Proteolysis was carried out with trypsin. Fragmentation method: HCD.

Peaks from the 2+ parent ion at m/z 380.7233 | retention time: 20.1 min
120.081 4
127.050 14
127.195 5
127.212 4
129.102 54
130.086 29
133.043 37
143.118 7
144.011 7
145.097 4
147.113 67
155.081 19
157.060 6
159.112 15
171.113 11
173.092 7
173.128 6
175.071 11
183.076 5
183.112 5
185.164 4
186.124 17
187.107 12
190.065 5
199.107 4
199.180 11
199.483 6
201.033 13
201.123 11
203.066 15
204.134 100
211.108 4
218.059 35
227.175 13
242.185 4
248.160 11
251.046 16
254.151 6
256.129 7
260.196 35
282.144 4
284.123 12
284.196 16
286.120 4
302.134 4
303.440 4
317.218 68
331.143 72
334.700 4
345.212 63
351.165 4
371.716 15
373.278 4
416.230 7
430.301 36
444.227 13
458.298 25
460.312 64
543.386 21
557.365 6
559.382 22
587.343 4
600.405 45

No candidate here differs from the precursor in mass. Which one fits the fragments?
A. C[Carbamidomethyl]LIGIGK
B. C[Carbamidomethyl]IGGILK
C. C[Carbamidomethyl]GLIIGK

C, sequence C[Carbamidomethyl]GLIIGK. Ion matches (b and y): 5 for A, 6 for B and 9 for C.

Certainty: 99%
Peaks accounted for: 129.102 = y1-H2O, 130.086 = y1-NH3, 133.043 = a1, 143.118 = int(GL-CO), 147.113 = y1, 171.113 = int(GL), 186.124 = y2-H2O, 187.107 = y2-NH3, 190.065 = a2, 199.180 = int(LI-CO), 204.134 = y2, 218.059 = b2, 227.175 = int(LI), 284.196 = int(GLI), 317.218 = y3, 331.143 = b3, 371.716 = parent-H2O++, 416.230 = a4, 430.301 = y4, 444.227 = b4, 543.386 = y5, 600.405 = y6